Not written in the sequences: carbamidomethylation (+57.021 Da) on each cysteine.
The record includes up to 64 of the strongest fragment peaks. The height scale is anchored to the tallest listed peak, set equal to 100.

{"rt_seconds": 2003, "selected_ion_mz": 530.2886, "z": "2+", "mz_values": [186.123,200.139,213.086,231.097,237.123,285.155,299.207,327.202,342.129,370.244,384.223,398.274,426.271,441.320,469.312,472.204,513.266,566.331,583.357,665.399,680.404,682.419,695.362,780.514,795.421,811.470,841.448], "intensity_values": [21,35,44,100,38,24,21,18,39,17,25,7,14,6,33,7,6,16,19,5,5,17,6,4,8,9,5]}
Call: AKVAVNVEET - high, 99%
Mods: none | Chemical formula: C45H78N12O17 | Calculated monoisotopic mass: 1058.5608 Da | Cleavages seen: 7 of 9 | Stretches of unproven order: A1-K2, E9-T10
Ion assignments:
mz,ion
200.139,b2
299.207,b3
370.244,b4
469.312,b5
583.357,b6
682.419,b7
811.470,b8
231.097,y2-H2O
566.331,b6-NH3
665.399,b7-NH3
441.320,a5
285.155,internal AVN
384.223,internal VAVN
398.274,internal KVAV
472.204,internal NVEE

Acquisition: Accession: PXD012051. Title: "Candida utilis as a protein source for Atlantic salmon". Sampled organism(s): Salmo salar. Experimental condition: material: blood plasma. The sample was digested using trypsin. Spectrometer: Q Exactive.